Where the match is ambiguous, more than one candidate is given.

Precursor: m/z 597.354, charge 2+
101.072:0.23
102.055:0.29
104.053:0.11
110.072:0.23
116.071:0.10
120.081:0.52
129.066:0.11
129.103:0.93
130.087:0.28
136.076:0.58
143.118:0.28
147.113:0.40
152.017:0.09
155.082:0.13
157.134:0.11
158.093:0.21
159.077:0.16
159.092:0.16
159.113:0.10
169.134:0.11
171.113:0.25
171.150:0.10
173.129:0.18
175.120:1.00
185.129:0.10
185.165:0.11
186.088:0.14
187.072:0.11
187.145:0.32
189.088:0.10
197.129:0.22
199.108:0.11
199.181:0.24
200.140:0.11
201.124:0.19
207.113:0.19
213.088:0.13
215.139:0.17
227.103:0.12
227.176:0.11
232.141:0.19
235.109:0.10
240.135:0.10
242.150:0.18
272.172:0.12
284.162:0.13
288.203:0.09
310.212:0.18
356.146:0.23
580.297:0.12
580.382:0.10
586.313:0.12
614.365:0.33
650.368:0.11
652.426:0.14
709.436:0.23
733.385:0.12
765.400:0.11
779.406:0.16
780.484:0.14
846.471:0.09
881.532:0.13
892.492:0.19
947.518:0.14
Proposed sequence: AGLATAGPGLLPR
ID confidence: secure, 99%
Modified residues: none
Molecular formula: C53H92N16O15
Theoretical neutral mass: 1192.6928 Da
Bonds covered: 8 of 12
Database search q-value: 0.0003
Neutral mass: 1192.693 Da
Stretches of unproven order: A1-G2, P8-L11
Peaks accounted for:
175.12 → y1
101.07 → a2
709.44 → y7
158.09 → y1-NH3
242.15 → b3
652.43 → y6
780.48 → y8
881.53 → y9
272.17 → y2
129.07 → b2

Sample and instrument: Taxon: Homo sapiens. Recorded for this sample: strain: HCT116 RAD21-mAID-mClover OsTIR1; material: chromatin-bound protein immunoprecipitate. Proteolysis: trypsin. Spectra were acquired on Q Exactive. The peak lists were processed by MaxQuant, which moves fragments of known charge to their 1+ m/z.